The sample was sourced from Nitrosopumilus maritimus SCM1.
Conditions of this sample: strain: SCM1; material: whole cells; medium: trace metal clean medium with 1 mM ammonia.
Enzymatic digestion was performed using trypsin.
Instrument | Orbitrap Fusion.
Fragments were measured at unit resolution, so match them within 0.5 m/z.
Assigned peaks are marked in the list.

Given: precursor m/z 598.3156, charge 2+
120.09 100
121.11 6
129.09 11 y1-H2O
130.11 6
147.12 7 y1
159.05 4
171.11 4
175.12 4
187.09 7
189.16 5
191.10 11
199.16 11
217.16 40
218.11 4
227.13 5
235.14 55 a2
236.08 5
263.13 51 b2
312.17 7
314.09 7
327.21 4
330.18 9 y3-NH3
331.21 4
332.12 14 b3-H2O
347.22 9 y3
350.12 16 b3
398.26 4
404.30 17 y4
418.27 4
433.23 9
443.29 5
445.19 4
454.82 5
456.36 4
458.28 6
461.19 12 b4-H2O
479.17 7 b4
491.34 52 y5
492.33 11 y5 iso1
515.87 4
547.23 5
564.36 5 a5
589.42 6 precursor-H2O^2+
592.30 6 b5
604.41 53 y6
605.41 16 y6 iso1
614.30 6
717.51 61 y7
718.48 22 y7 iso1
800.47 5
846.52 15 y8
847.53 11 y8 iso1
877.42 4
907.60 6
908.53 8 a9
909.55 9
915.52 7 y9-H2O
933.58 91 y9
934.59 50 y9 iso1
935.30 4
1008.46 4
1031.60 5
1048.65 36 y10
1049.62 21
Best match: FDSELLSGSIK (99%)
Calculated mass: 1194.6132 Da; Error: +2.9 ppm; Source protein: Pyridoxal-5'-phosphate-dependent protein beta subunit (Nmar_1517, A9A4V9); Residues: 67-77; Neutral mass: 1194.617 Da; Stretches of unproven order: S9-I10